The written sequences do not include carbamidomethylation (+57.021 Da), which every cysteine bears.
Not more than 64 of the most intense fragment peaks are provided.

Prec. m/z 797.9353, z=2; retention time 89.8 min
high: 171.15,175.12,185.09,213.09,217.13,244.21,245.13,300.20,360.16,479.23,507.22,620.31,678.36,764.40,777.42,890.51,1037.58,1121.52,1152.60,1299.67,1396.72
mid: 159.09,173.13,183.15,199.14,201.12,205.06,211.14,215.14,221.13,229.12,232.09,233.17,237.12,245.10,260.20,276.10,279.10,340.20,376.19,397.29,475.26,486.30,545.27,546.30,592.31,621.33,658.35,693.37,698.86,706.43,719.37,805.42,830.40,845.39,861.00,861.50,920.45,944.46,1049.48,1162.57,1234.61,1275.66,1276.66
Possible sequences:
#1 VVPFDFIVGGEFLR (99%)
Formula: C78H115N17O19; Monoisotopic mass: 1593.8555 Da; Mass error: +0.3 ppm; Share of listed intensity explained: 48%; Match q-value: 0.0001; Protein match: Ribosome biogenesis protein WDR12 homolog (EHI_118030, C4LYY7); Protein positions: 48-61; Protein's organism: Entamoeba histolytica; Measured neutral mass: 1593.856 Da
Explained peaks:
| m/z | ion |
|---|---|
| 171.15 | a2 |
| 175.12 | y1 |
| 199.14 | b2 |
| 360.16 | PFD internal |
| 376.19 | DFI internal |
| 507.22 | PFDF internal |
| 546.30 | y4-H2O |
| 620.31 | PFDFI internal |
| 621.33 | y5 |
| 678.36 | y6 |
| 698.86 | y12++ |
| 719.37 | PFDFIV internal |
| 777.42 | y7 |
| 890.51 | y8 |
| 1037.58 | y9 |
| 1152.60 | y10 |
| 1299.67 | y11 |
| 1396.72 | y12 |

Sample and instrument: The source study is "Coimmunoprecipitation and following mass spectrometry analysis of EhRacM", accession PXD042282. Derived from Entamoeba histolytica HM-1:IMSS. Digested with trypsin. Measured on Orbitrap Fusion Lumos.